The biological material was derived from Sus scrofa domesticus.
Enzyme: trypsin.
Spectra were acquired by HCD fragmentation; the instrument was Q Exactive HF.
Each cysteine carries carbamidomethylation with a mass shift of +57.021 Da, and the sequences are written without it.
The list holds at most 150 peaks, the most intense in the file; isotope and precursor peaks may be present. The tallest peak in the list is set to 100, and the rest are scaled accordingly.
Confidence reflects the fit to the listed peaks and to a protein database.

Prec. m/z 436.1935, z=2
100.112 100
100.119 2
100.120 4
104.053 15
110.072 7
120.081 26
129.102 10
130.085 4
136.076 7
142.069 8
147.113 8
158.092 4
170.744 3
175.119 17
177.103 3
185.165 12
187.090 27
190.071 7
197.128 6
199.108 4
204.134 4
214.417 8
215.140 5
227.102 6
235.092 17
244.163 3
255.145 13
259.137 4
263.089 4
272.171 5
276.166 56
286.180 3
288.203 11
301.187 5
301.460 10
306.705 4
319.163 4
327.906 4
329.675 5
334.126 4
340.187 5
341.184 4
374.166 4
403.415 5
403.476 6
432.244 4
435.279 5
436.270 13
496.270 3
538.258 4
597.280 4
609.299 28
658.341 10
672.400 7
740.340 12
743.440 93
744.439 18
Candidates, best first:
#1 MMAFDTR (confidence 0.99)
Calculated mass: 870.3728 Da
Intensity explained: 29%
Backbone bonds with an ion: 5 of 6
Order not fixed by the main ion series: F4-D5
Assigned peaks:
* 104.053 = M immonium
* 120.081 = F immonium
* 158.092 = y1-17
* 175.119 = y1
* 235.092 = a2
* 259.137 = y2-17
* 263.089 = b2
* 276.166 = y2
* 334.126 = b3
* 374.166 = y3-17
* 538.258 = y4
* 609.299 = y5
* 740.340 = y6